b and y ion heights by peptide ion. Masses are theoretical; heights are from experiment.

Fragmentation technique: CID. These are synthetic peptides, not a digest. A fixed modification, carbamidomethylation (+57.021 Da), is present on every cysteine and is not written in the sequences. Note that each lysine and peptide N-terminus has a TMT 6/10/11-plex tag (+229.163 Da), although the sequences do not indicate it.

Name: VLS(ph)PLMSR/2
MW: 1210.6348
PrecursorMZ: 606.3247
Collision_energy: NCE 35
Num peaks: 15
175.1190 23 y1
253.6414 2 y4^2
262.1510 66 y2
302.1678 7 y5^2
329.2386 82 b1
393.1915 100 y3
442.3227 65 b2
506.2755 21 y4
609.3210 8 b3
706.3738 12 b4
770.3267 20 y6
819.4579 59 b5
883.4107 30 y7
950.4984 69 b6
1037.5304 15 b7

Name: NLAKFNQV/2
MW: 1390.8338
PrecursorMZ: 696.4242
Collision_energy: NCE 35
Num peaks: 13
344.2131 15 b1
443.2997 15 b4^2
457.2972 12 b2
516.8339 13 b5^2
528.3343 9 b3
573.8554 46 b6^2
637.8847 100 b7^2
864.5141 14 y5
885.5922 6 b4
935.5512 21 y6
1032.6606 4 b5
1048.6353 14 y7
1146.7035 4 b6

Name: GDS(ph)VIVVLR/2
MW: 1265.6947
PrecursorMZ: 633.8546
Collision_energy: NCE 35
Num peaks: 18
243.6736 1 y4^2
287.1917 2 b1
288.2030 62 y2
349.7498 1 y6^2
387.2714 14 y3
402.2186 21 b2
433.2490 2 y7^2
486.3398 19 y4
569.2170 4 b3
599.4239 12 y5
668.2854 2 b4
698.4923 21 y6
781.3694 13 b5
865.4907 13 y7
880.4379 13 b6
979.5063 100 b7
980.5176 40 y8
1092.5903 9 b8

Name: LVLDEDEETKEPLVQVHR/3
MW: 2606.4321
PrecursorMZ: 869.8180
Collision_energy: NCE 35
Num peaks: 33
343.2543 6 b1
376.2323 9 y6^2
442.3227 5 b2
489.2800 2 y8^2
539.3049 5 y4
555.4067 3 b3
638.3733 2 y5
667.9089 6 y9^2
670.4337 9 b4
718.4328 13 y10^2
751.4573 1 y6
782.9540 6 y11^2
799.4763 5 b5
815.9506 14 b10^2
847.4753 30 y12^2
848.5101 100 y7
880.4719 6 b11^2
904.9888 5 y13^2
914.5032 8 b6
928.9983 2 b12^2
969.5101 8 y14^2
977.5527 3 y8
985.5403 5 b13^2
1027.0236 3 y15^2
1035.0746 5 b14^2
1043.5458 2 b7
1083.5657 5 y16^2
1099.1039 5 b15^2
1133.0999 7 y17^2
1148.6381 6 b16^2
1172.5884 2 b8
1217.1675 11 b17^2
1334.8105 1 y9

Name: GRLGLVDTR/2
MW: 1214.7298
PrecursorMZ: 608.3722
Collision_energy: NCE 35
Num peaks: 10
175.1190 1 y1
276.1666 57 y2
443.2928 1 b2
470.7925 3 b7^2
521.3163 2 b8^2
556.3768 1 b3
773.4516 1 y7
825.5508 1 b6
940.5778 100 b7
1041.6254 2 b8

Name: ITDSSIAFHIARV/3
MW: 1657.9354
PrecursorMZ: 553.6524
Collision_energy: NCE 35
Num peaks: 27
229.6579 20 y4^2
274.1874 6 y2
298.1874 37 y5^2
343.2543 11 b1
345.2245 42 y3
371.7216 28 y6^2
407.2401 26 y7^2
444.3019 12 b2
458.3085 85 y4
463.7822 23 y8^2
507.2982 12 y9^2
559.3289 17 b3
595.3674 100 y5
601.3243 40 b9^2
608.3276 5 y11^2
646.3609 8 b4
657.8664 26 b10^2
658.8515 22 y12^2
693.3849 15 b11^2
733.3929 72 b5
742.4359 65 y6
771.4355 8 b12^2
813.4730 42 y7
846.4770 32 b6
917.5141 49 b7
926.5571 3 y8
1064.5825 28 b8

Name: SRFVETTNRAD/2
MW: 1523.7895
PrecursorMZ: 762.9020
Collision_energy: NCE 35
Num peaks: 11
473.3033 9 b2
582.8141 9 b8^2
660.8647 65 b9^2
677.3213 43 y6
696.3833 100 b10^2
719.4402 13 b4
806.3639 4 y7
848.4828 43 b5
905.4323 9 y8
1052.5007 17 y9
1164.6211 4 b8

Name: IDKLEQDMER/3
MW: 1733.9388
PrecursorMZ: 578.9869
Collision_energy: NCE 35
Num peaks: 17
175.1190 7 y1
343.2543 3 b1
408.2732 7 b3^2
435.2020 51 y3
458.2812 22 b2
464.8152 10 b4^2
529.3365 28 b5^2
550.2289 5 y4
593.3658 5 b6^2
639.3397 44 y8^2
650.8793 100 b7^2
678.2875 8 y5
696.8531 11 y9^2
716.3995 19 b8^2
780.9208 70 b9^2
807.3301 3 y6
920.4142 2 y7